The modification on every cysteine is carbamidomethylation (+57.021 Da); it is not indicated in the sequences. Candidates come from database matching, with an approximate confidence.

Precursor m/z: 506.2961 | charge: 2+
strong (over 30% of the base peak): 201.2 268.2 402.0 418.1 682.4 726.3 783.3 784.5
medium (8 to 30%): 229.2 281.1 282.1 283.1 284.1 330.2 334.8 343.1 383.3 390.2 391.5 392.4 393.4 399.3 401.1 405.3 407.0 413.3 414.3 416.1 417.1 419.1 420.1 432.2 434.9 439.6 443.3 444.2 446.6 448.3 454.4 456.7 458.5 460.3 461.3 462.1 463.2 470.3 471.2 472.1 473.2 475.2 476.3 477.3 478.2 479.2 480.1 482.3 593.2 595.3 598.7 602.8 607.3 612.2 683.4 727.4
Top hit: DLTSIVDIK(+8.01)
Est. probability: 0.99
Modifications: a heavy SILAC label on K9
Elemental formula: C38[13C]6H78N8[15N]2O16
Error: +3.7 ppm
Matched intensity: 42%
Species: Homo sapiens
Neutral mass: 1010.578 Da
Residues the ladder does not order: D1-L2, I8-K9
Labelled peaks: 201.2 = a2 | 229.2 = b2 | 268.2 = y2 | 330.2 = b3 | 383.3 = y3 | 392.4 = y7++ | 417.1 = b4 | 482.3 = y4 | 595.3 = y5 | 682.4 = y6 | 683.4 = y6 isotope | 726.3 = b7-H2O | 727.4 = b7-H2O isotope | 783.3 = y7 | 784.5 = y7 isotope

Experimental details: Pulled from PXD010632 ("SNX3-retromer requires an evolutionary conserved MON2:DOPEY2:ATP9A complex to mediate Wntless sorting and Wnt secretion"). The analysed material came from Homo sapiens. Experimental condition: strain: RPE-1; material: cell lysate; extract: GFP nanotrap immunoprecipitation; silac channels: GFP (light), GFP-SNX3 (medium), GFP-SNX12 (heavy). Protein digestion was performed with trypsin. Run on LTQ Orbitrap Velos, fragmented with CID. Fragments were measured at unit resolution, so match them within 0.5 m/z.